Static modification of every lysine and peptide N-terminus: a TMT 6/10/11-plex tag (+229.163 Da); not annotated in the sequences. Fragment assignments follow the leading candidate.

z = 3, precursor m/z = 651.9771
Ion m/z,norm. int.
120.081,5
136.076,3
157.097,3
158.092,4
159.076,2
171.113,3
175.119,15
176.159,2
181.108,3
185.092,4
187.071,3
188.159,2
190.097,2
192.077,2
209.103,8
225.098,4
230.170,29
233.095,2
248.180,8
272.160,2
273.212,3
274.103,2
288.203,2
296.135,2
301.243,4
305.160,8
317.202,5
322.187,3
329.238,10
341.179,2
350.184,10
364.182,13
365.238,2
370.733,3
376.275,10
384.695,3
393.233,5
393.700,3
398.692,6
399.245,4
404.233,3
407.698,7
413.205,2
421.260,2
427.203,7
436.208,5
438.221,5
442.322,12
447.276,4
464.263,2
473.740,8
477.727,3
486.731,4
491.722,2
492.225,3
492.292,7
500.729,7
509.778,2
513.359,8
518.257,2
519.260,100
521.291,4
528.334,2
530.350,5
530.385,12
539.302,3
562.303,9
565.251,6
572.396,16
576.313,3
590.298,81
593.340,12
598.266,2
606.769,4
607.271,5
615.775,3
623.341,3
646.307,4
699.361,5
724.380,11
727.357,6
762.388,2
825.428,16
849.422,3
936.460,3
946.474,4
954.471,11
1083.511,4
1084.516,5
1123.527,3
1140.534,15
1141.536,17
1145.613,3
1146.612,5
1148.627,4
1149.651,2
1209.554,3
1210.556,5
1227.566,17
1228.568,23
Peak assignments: immonium F (120.081), y1-NH3 (158.092), internal TG (159.076), internal GL (171.113), y1 (175.119), internal AH-CO (181.108), internal DA (187.071), internal AH (209.103), internal HS (225.098), intact tag (230.170), internal TM (233.095), internal TGL (272.160), internal SDA (274.103), internal AHS (296.135), y2-NH3 (305.160), b1 (317.202), y2 (322.187), b5 2+ (364.182), b6-H2O 2+ (398.692), b2 (404.233), b6 2+ (407.698), b7-H2O 2+ (427.203), b7 2+ (436.208), b8-H2O 2+ (491.722), b8-H2O 2+ isotope (492.225), y4 (492.292), b8 2+ (500.729), b3 (519.260), a4 (562.303), b9 2+ (565.251), y5-NH3 (576.313), b4 (590.298), y5 (593.340), b10-H2O 2+ (606.769), b10-H2O 2+ isotope (607.271), b10 2+ (615.775), precursor-NH3 3+ (646.307), a5 (699.361), y6 (724.380), b5 (727.357), y7 (825.428), y8-H2O (936.460), y8 (954.471), y9 (1083.511), y9 isotope (1084.516), y10 (1140.534), y10 isotope (1141.536), y11-H2O (1209.554), y11-H2O isotope (1210.556), y11 (1227.566), y11 isotope (1228.568)
Sequence: SSDAHSGEETMTGLFR
Match confidence: 99%
PTMs: only the fixed ones
Formula: C78[13C]4H129N22[15N]O30S
Error: -0.3 ppm
Taxon: Drosophila melanogaster
Neutral mass: 1952.909 Da
Order not shown by the fragments: G13-L14

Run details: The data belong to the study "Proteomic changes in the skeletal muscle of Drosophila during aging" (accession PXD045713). The biological source of the sample is Drosophila melanogaster. Recorded for this sample: run type: fraction series; strain: w1118; material: thorax (skeletal muscle), male; mixed conditions: age 1 week and 8 weeks; fraction: 9. The peptides result from digestion with trypsin. Mass spectrometer: Orbitrap Fusion. Fragmentation method: HCD.